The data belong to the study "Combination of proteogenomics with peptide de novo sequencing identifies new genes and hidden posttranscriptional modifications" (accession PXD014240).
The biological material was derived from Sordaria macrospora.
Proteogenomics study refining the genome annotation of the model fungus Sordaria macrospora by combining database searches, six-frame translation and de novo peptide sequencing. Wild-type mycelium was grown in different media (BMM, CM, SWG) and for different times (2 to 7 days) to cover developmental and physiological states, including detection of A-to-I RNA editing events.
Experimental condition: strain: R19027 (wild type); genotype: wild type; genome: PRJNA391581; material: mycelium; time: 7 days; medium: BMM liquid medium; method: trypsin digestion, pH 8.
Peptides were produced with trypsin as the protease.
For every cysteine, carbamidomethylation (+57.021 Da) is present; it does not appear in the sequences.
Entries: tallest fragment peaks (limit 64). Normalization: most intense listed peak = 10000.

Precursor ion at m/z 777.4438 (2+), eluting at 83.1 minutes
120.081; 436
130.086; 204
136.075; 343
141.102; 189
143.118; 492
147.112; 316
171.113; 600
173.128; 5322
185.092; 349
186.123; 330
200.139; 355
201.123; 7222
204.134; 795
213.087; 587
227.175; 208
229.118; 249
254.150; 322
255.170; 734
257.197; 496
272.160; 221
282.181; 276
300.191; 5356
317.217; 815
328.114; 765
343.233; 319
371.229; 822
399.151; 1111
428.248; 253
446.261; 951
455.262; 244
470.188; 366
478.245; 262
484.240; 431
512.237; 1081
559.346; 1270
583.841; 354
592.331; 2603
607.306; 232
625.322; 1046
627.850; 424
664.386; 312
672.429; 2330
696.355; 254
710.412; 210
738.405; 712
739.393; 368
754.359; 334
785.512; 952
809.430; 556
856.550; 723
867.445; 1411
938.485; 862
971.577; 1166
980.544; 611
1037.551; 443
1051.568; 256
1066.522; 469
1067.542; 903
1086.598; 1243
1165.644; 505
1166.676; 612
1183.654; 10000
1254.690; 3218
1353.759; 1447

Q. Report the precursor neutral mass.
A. That works out to 1552.873 Da: (m/z − 1.00728) × 2.

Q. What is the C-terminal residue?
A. Lysine [K].

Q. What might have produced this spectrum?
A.
1. SIVAPDDAILLELGK (confident, 99%)

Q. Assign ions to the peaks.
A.
130.086,y1-NH3
143.118,internal VA-CO
147.112,y1
171.113,internal VA
173.128,a2
185.092,internal PD-CO
186.123,y2-H2O
201.123,b2
204.134,y2
213.087,internal PD
227.175,internal IL
282.181,b3-H2O
300.191,b3
317.217,y3
328.114,internal PDD
343.233,a4
371.229,b4
399.151,internal APDD
428.248,y4-H2O
446.261,y4
512.237,internal PDDAI
559.346,y5
592.331,y11^2
625.322,internal PDDAIL
627.850,y12^2
672.429,y6
785.512,y7
856.550,y8
971.577,y9
1086.598,y10
1165.644,y11-H2O
1183.654,y11
1254.690,y12
1353.759,y13